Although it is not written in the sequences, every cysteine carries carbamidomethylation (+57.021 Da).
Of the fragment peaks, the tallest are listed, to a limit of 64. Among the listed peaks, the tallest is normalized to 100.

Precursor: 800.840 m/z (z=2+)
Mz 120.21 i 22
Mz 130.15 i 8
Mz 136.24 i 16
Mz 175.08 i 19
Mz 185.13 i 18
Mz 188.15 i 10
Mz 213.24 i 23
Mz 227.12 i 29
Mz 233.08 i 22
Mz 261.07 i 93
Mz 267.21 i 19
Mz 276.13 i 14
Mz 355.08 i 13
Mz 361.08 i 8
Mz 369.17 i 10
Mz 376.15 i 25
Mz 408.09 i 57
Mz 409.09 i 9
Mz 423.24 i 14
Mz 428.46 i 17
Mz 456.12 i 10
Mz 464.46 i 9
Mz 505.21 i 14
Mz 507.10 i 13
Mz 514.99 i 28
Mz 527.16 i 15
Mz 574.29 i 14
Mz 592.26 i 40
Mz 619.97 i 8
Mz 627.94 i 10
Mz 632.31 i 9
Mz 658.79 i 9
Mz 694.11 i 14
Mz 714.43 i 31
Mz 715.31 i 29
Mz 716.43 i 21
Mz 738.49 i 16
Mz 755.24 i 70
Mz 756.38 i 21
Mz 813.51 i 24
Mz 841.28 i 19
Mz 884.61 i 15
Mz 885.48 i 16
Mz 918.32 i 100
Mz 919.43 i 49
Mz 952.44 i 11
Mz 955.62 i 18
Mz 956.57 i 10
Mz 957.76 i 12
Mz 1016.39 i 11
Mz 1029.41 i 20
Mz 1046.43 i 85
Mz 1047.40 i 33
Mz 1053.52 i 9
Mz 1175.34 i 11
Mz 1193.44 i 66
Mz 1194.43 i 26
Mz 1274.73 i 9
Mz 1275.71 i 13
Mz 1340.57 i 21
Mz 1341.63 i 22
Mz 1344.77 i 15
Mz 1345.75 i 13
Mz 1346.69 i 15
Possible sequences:
  MEFFQYYSESNR: 0.99
Modified residues: none
Elemental formula: C72H97N17O23S
Monoisotopic mass: 1599.6664 Da
Backbone bonds with an ion: 9 of 11
Protein match: Equilibrative nucleoside transporter 1a (slc29a1a, Q4V9F6)
Position in protein: 216-227
Protein's organism: Danio rerio
Observed mass: 1599.665 Da
Order not shown by the fragments: M1-E2, S10-N11
Peak annotations:
- y1, 175.08
- y3, 376.15
- y4, 505.21
- y5, 592.26
- y6, 755.24
- y7, 918.32
- y8, 1046.43
- y9, 1193.44
- y10, 1340.57
- b2, 261.07
- b3, 408.09
- y8-NH3, 1029.41
- a2, 233.08
- a4, 527.16
- b3+i, 409.09
- y6+i, 756.38
- y7+i, 919.43
- y8+i, 1047.40
- y9+i, 1194.43

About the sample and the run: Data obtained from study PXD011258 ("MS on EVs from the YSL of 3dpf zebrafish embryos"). organism=Danio rerio. Conditions of this sample: material: extracellular vesicles. Digestion enzyme: trypsin. Fragmentation by HCD; spectra measured on LTQ Orbitrap. Fragments were measured at unit resolution, so match them within 0.5 m/z.